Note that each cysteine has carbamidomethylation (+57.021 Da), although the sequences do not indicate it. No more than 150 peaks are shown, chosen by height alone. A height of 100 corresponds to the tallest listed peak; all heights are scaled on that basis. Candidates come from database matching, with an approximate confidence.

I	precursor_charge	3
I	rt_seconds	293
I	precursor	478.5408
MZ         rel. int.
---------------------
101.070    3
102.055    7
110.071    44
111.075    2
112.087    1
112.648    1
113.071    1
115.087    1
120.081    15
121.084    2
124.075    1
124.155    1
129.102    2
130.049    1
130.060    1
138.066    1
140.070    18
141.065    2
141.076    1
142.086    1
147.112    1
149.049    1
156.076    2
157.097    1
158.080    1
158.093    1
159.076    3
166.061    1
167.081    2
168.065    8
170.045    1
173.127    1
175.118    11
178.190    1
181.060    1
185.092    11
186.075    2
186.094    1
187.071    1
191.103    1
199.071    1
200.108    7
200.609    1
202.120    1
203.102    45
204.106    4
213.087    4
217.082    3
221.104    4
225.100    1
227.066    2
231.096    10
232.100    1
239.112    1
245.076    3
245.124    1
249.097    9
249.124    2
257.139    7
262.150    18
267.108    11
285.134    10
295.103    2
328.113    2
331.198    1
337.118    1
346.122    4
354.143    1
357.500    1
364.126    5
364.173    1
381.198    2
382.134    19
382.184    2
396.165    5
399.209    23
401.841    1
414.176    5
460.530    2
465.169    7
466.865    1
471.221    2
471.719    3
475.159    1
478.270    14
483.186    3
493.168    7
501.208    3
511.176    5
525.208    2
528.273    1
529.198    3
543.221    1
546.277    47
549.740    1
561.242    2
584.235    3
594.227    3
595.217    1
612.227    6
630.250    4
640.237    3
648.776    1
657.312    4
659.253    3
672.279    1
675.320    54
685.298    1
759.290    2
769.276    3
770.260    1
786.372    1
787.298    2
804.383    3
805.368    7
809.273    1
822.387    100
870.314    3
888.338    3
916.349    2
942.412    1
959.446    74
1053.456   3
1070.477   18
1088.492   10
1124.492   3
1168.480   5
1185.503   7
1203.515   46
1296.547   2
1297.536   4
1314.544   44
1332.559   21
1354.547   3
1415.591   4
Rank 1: TEDEHFEFHSR, high, 90%
Modified residues: none
Intensity explained: 81%
Labelled peaks:
| m/z | ion |
|---|---|
| 822.39 | y6 |
| 959.45 | y7 |
| 675.32 | y5 |
| 546.28 | y4 |
| 1203.52 | y9 |
| 203.10 | a2 |
| 1314.54 | y10-H2O |
| 110.07 | imm(H) |
| 399.21 | y3 |
| 1332.56 | y10 |
| 382.13 | int(DEH) |
| 262.15 | y2 |
| 1070.48 | y8-H2O |
| 120.08 | imm(F) |
| 267.11 | int(EH) |
| 175.12 | y1 |
| 1088.49 | y8 |
| 231.10 | b2 |
| 285.13 | int(HF) |
| 249.10 | int(EH-H2O) |
| 102.06 | imm(E) |
| 200.11 | y3(2+) |
| 1185.50 | y9-H2O |
| 805.37 | y6-NH3 |
| 257.14 | int(HF-CO) |
| 612.23 | b5 |
| 414.18 | int(EHF) |
| 364.13 | int(DEH-H2O) |
| 396.17 | int(EHF-H2O) |
| 511.18 | int(EDEH) |
| 204.11 | a2+i |
| 213.09 | b2-H2O |
| 657.31 | y5-H2O |
| 630.25 | b10(2+) |
| 346.12 | b3 |
| 217.08 | int(ED-CO) |
| 888.34 | b7 |
| 804.38 | y6-H2O |
| 501.21 | int(EFHS) |
| 245.08 | int(ED) |
| 471.72 | y7-H2O(2+)+i |
| 382.18 | y3-NH3 |
| 471.22 | y7-H2O(2+) |
| 227.07 | int(ED-H2O) |
| 111.08 | imm(H)+i |
| 328.11 | b3-H2O |
| 759.29 | b6 |
| 121.08 | imm(F)+i |
| 381.20 | y3-H2O |
| 561.24 | int(HFEF) |
| 401.84 | y9(3+) |
| 543.22 | int(EHFE) |
| 191.10 | y3-H2O(2+) |
| 942.41 | y7-NH3 |
| 239.11 | int(EH-CO) |
| 245.12 | y2-NH3 |
| 232.10 | b2+i |
| 158.09 | y1-NH3 |
| 200.61 | y3(2+)+i |
| 112.09 | imm(R-NH3) |

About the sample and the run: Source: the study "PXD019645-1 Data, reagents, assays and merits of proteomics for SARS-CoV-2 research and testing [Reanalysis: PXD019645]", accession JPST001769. Digestion was done with trypsin. Instrument = Orbitrap Fusion Lumos.